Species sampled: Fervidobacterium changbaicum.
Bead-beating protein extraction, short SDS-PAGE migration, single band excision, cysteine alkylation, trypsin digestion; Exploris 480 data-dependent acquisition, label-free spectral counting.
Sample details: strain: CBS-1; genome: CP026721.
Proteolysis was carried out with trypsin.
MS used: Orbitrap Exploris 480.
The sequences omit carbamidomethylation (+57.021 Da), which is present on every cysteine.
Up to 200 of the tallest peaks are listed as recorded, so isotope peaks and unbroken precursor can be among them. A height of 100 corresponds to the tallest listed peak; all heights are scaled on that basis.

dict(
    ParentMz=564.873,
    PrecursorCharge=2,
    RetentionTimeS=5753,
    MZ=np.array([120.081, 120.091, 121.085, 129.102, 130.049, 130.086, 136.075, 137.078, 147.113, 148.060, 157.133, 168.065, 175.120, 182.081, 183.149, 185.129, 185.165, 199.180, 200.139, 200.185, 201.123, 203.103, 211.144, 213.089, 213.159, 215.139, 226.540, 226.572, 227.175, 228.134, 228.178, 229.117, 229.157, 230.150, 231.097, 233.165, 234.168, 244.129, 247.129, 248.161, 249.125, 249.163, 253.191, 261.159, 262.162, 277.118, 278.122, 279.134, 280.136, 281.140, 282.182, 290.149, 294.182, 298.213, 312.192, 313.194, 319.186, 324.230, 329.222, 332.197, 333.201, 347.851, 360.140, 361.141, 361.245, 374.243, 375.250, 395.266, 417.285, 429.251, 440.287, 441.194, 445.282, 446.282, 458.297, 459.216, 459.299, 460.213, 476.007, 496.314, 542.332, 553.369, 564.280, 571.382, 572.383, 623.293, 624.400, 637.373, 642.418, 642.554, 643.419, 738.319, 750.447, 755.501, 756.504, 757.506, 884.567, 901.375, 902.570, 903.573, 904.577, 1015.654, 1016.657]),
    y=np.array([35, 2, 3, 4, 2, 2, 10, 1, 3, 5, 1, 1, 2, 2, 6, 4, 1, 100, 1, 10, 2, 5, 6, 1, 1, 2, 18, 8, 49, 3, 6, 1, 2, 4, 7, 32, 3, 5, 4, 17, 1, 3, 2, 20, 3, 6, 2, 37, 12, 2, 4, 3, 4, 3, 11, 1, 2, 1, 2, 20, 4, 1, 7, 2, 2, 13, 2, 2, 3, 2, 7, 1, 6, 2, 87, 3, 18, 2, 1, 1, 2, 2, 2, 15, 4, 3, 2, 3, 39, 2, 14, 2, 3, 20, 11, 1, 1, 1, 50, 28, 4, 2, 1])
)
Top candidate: IIFIALPLTK
Est. probability: 99%
Competing matches: none in contention
Modifications: none
Elemental formula: C57H97N11O12
Share of listed intensity explained: 78%
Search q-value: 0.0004
Species: Fervidobacterium changbaicum
Order not shown by the fragments: none
Assignments: 120.081 is immonium F, 121.085 is immonium F+i, 129.102 is y1-H2O, 130.086 is y1-NH3, 147.113 is y1, 157.133 is int(IA-CO), 183.149 is int(LP-CO), 185.129 is int(IA), 199.180 is a2, 200.185 is a2+i, 211.144 is int(LP), 215.139 is int(LT), 227.175 is b2, 228.178 is b2+i, 230.150 is y2-H2O, 233.165 is int(IF-CO), 234.168 is int(IF-CO)+i, 248.161 is y2, 249.163 is y2+i, 261.159 is int(IF), 262.162 is int(IF)+i, 282.182 is int(ALP), 294.182 is int(PLT-H2O), 298.213 is int(IAL), 312.192 is int(PLT), 313.194 is int(PLT)+i, 324.230 is int(LPL), 332.197 is int(FIA), 333.201 is int(FIA)+i, 361.245 is y3, 374.243 is b3, 375.250 is b3+i, 395.266 is int(IALP), 440.287 is y4-H2O, 445.282 is int(IFIA), 446.282 is int(IFIA)+i, 458.297 is y4, 459.299 is y4+i, 553.369 is y5-H2O, 571.382 is y5, 572.383 is y5+i, 642.418 is y6, 643.419 is y6+i, 755.501 is y7, 756.504 is y7+i, 757.506 is y7+2i, 884.567 is y8-H2O, 902.570 is y8, 903.573 is y8+i, 904.577 is y8+2i, 1015.654 is y9, 1016.657 is y9+i